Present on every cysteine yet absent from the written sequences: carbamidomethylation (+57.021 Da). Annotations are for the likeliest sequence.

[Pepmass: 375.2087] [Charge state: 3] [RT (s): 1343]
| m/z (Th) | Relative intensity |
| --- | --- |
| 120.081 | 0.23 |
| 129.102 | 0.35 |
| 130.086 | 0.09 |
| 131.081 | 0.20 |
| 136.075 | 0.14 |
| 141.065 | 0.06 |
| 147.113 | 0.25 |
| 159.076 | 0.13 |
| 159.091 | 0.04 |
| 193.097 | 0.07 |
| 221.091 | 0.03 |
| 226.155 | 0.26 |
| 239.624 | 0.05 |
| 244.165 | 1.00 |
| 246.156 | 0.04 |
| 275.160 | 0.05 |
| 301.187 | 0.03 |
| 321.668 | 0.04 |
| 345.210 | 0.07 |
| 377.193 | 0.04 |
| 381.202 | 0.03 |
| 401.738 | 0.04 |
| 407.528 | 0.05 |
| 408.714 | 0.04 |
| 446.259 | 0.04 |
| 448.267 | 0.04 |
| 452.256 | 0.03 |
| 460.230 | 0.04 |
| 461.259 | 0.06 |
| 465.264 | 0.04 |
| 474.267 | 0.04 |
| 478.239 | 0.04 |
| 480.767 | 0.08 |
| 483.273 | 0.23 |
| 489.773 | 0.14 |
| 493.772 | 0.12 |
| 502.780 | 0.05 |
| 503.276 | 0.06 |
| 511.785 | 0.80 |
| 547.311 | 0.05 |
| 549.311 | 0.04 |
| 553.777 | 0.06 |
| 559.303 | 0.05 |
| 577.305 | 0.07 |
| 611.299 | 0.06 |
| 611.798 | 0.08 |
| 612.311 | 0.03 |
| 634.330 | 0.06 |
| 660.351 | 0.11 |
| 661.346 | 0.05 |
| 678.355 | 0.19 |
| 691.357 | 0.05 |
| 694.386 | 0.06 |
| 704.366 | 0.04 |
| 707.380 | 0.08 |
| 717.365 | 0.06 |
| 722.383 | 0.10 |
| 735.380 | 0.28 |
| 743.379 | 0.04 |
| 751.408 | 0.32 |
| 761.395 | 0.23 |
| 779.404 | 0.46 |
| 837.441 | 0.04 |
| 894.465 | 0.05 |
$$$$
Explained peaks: [(147.113, "y1"), (244.165, "y2"), (345.210, "y3"), (446.259, "y4"), (547.311, "y5"), (401.738, "y7 2+"), (483.273, "y8 2+"), (511.785, "y9 2+"), (159.076, "b2"), (478.239, "b4"), (239.624, "b4 2+"), (577.305, "b5"), (678.355, "b6"), (779.404, "b7"), (129.102, "y1-H2O"), (130.086, "y1-NH3"), (226.155, "y2-H2O"), (474.267, "y8-H2O 2+"), (502.780, "y9-H2O 2+"), (503.276, "y9-NH3 2+"), (141.065, "b2-H2O"), (460.230, "b4-H2O"), (559.303, "b5-H2O"), (660.351, "b6-H2O"), (761.395, "b7-H2O"), (381.202, "b7-H2O 2+"), (131.081, "a2"), (549.311, "a5"), (751.408, "a7"), (193.097, "int(GY-CO)"), (221.091, "int(GY)"), (377.193, "int(GYR)"), (136.075, "immonium Y")]
Assignment: TGYRVTTTPK, confident
Modified residues: none | Explained intensity: 72% | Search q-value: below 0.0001 | Source protein: Fibronectin (FN1, P02751) | Protein's organism: Homo sapiens | Observed mass: 1122.604 Da | Order taken from the database: none

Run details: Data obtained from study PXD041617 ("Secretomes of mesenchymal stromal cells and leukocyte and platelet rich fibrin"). Species: Homo sapiens. Conditions of this sample: material: L-PRF conditioned medium; extract: conditioned medium, 3 kDa ultrafiltration. Proteolytic enzyme: trypsin. Tandem mass spectra were obtained on LTQ Orbitrap Elite by means of HCD fragmentation.